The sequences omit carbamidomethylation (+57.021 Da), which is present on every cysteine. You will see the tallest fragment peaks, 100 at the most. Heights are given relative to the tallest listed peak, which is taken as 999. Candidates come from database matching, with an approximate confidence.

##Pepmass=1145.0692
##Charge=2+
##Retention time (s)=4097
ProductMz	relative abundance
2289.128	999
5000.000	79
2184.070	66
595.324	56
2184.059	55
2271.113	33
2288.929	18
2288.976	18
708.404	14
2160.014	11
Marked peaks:
ion	m/z
y5	595.32
y6	708.40
p	2289.13
Ranked matches:
1. AVVTSSDDAHNSHFLLPGFFK	60%
2. something unlisted	40%
Neutral mass: 2288.124 Da

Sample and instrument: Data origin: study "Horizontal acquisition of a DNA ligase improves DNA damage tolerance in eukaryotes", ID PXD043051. Source species: Adineta vaga. Sample conditions: material: whole animal soluble protein extract. The protease here was trypsin. Which instrument? timsTOF Pro.